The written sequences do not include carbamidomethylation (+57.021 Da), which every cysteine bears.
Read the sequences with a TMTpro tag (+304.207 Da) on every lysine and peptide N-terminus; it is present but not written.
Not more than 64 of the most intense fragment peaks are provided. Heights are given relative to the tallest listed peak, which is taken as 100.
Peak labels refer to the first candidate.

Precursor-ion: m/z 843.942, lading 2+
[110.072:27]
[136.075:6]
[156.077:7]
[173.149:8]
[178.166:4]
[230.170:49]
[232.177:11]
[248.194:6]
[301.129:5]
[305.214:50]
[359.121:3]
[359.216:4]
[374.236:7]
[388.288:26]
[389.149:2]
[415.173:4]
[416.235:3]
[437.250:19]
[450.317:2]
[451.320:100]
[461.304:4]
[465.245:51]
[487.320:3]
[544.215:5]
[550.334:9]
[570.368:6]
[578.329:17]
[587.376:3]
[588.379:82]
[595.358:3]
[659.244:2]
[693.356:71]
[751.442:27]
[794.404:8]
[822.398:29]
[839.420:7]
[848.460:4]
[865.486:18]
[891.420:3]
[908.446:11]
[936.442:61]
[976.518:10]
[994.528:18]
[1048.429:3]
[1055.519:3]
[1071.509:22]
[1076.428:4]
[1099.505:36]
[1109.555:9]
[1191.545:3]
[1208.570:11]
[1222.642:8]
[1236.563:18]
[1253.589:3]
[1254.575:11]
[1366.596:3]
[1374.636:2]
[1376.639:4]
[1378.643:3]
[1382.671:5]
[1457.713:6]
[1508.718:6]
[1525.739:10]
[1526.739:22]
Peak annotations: 451.320 y1 +K, 588.379 y2 +H, 751.442 y3 +Y, 865.486 y4 +N, 994.528 y5 +E, 1109.555 y6 +D, 1222.642 y7 +L, 465.245 b1 +C, 578.329 b2 +L, 693.356 b3 +D, 822.398 b4 +E, 936.442 b5 +N, 1099.505 b6 +Y, 1236.563 b7 +H, 570.368 y2-18, 848.460 y4-17, 976.518 y5-18, 437.250 a1, 550.334 a2, 794.404 a4, 908.446 a5, 1071.509 a6, 1208.570 a7, 301.129 internal YH, 359.121 internal DEN, 415.173 internal NYH, 544.215 internal ENYH, 110.072 Imm-H, 136.075 Imm-Y, 305.214 intact tag
Best candidate: CLDENYHK
Confidence: 0.99
Modified residues: only the fixed ones; Elemental formula: C61[13C]14H117N15[15N]4O22S; Monoisotopic mass: 1685.8692 Da; Share of listed intensity explained: 76%; Protein: Homogentisate 1,2-dioxygenase (HGD, Q93099); Residues: 418-425; Protein's organism: Homo sapiens; Residues whose order the peaks leave open: none

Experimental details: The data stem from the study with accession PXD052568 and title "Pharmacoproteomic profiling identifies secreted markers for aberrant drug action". Organism(s): Homo sapiens. Digest: trypsin.